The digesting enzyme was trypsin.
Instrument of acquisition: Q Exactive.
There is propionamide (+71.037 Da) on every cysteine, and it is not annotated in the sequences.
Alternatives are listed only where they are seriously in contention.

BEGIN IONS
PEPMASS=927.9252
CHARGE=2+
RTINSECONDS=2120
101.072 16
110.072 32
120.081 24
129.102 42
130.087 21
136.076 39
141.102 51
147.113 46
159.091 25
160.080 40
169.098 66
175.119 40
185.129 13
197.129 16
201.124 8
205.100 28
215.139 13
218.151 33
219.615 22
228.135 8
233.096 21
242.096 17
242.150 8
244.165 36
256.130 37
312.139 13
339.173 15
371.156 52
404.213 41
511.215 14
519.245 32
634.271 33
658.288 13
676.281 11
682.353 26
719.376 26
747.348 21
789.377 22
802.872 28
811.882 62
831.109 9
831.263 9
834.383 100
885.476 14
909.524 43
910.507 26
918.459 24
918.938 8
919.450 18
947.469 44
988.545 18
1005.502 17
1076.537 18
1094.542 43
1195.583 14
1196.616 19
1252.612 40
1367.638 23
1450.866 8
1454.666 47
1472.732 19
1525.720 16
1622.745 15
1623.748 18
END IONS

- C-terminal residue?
  Lysine (K)

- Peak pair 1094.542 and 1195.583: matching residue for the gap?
  The spacing of 101.041 matches threonine (T), whose residue mass is 101.048.

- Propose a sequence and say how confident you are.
  MTPASDGTFISIDDGEAK (confident)

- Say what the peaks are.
  - 120.081: imm F
- 129.102: y1-H2O
- 130.087: y1-NH3
- 141.102: internal-PA-CO
- 147.113: y1
- 169.098: internal-PA
- 201.124: y2-NH3
- 205.100: a2
- 218.151: y2
- 233.096: b2
- 256.130: internal-PAS
- 312.139: b3-H2O
- 371.156: internal-PASD
- 404.213: y4
- 519.245: y5
- 634.271: y6
- 747.348: y7
- 802.872: y16-H2O^2+
- 811.882: y16^2+
- 834.383: y8
- 947.469: y9
- 1076.537: y10-H2O
- 1094.542: y10
- 1195.583: y11
- 1252.612: y12
- 1367.638: y13
- 1454.666: y14
- 1525.720: y15
- 1622.745: y16
- 1623.748: y16 isotope

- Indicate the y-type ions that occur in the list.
  y1, y2, y4, y5, y6, y7, y8, y9, y10, y11, y12, y13, y14, y15 and y16.